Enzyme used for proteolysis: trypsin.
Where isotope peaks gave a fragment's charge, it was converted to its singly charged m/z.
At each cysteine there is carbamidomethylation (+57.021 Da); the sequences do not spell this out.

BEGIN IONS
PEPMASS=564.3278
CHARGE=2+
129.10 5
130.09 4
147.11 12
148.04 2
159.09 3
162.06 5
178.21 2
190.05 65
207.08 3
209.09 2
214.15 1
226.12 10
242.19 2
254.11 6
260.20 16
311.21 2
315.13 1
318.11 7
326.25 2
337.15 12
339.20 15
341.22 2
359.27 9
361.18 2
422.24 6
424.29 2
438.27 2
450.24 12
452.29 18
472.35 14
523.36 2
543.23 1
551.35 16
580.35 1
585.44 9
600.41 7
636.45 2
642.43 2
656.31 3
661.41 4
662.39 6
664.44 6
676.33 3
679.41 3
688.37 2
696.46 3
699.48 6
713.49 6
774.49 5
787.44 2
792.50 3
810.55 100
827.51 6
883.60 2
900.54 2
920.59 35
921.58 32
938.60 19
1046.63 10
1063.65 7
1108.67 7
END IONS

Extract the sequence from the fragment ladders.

Neutral precursor mass: 1126.641 Da, from m/z 564.3278 at charge 2+.

The y series is read from the C-terminus and starts from water plus a proton (19.018):
y1 147.11: +128.09 = K
y2 260.20: +113.09 = L/I
y3 359.27: +99.07 = V
y4 472.35: +113.08 = L/I
y5 585.44: +113.09 = L/I
y6 713.49: +128.05 = Q
y7 810.55: +97.06 = P
y8 938.60: +128.05 = Q
Delta (MH+ - last y): 189.05 = M(+15.99) with the terminal +42.01

With a proton (1.007) as the starting point, the b ladder from the N-terminus reads:
b1 190.05: +189.04 = M(+15.99) with the terminal +42.01
b2 318.11: +128.06 = Q
b4 543.23: +225.12 = a mass that would fit P + Q
b5 656.31: +113.08 = L/I

Sequence matched: (ac)-M(ox)QPQILVLK (theoretical mass 1126.642 Da). The steps do not tell L from I, so the letters chosen there are not shown by the ladders.

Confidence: 0.99
Fragment assignments:
m/z 129.10: y1-H2O+
m/z 130.09: y1-NH3+
m/z 147.11: y1+
m/z 162.06: a1+
m/z 190.05: b1+
m/z 226.12: internal-QP
m/z 242.19: y2-H2O+
m/z 254.11: b2-CH4SO+
m/z 260.20: y2+
m/z 318.11: b2+
m/z 326.25: internal-ILV
m/z 339.20: internal-PQI
m/z 359.27: y3+
m/z 452.29: internal-PQIL
m/z 472.35: y4+
m/z 543.23: b4+
m/z 551.35: internal-PQILV
m/z 585.44: y5+
m/z 656.31: b5+
m/z 664.44: internal-PQILVL
m/z 696.46: y6-NH3+
m/z 713.49: y6+
m/z 810.55: y7+
m/z 921.58: y8-NH3+
m/z 938.60: y8+